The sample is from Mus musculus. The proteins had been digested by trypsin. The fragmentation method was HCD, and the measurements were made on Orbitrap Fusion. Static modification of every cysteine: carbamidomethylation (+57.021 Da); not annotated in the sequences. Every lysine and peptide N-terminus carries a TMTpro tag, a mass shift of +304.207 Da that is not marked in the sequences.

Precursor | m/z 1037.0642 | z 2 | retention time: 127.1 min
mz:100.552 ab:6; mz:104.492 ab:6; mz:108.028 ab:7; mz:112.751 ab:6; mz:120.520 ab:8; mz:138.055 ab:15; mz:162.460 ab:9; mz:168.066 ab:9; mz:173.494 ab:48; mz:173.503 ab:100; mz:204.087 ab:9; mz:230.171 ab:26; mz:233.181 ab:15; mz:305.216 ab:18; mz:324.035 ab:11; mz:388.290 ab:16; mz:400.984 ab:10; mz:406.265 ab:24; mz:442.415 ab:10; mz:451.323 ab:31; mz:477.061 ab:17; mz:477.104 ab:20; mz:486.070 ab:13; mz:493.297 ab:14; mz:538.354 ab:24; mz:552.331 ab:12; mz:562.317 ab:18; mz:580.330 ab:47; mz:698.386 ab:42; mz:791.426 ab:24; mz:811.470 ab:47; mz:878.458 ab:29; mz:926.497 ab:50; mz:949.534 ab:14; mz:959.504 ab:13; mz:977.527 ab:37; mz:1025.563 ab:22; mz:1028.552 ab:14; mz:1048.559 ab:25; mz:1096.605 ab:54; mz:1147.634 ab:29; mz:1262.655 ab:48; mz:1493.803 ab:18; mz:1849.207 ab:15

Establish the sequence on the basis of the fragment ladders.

The neutral mass is 2072.114 Da for the 2+ precursor at m/z 1037.0642.

y ladder (C-terminus first), start = water + proton (19.018):
y1 451.323: +432.305 = K(+304.21)
y2 538.354: +87.031 = S
y3 698.386: +160.032 = C(+57.02)
y4 811.470: +113.084 = L/I
y5 926.497: +115.027 = D
y6 1025.563: +99.066 = V
y7 1096.605: +71.042 = A
y 1493.803: +397.198 = a gap, left open
MH+ exceeds the last y ion by 579.32, corresponding to a gap (could be F + Q, or M(+15.99) + Q, after taking off the terminal +304.21, in either order)

b ladder from the N-terminus, baseline proton = 1.007:
b1 406.265: +405.258 = T with the terminal +304.21
b2 493.297: +87.032 = S
b3 580.330: +87.033 = S
b5 791.426: +211.096 = a gap (could be N + P, in either order)
b6 878.458: +87.032 = S
b7 977.527: +99.069 = V
b8 1048.559: +71.032 = A
b9 1147.634: +99.075 = V
b10 1262.655: +115.021 = D

Putting the steps together: TSS[gap 211.096]SVAVDLCSK. This is not a full sequence. L = Leu or Ile.

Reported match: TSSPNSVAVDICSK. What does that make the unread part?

PN accounts for the 211.096 gap (calc. 211.096).
Calculated mass 2072.107 Da; observed 2072.114 Da.

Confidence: 0.99
Fragment annotation: y7 = 1096.605, y5 = 926.497, b10 = 1262.655, y4 = 811.470, b3 = 580.330, y3 = 698.386, b7 = 977.527, y1 = 451.323, b6 = 878.458, b9 = 1147.634, b8 = 1048.559, b1 = 406.265, y2 = 538.354, b5 = 791.426, y6 = 1025.563, y11 = 1493.803, b3-H2O = 562.317, whole tag = 305.216, b2 = 493.297, a7 = 949.534, precursor-NH3(2+) = 1028.552, a3 = 552.331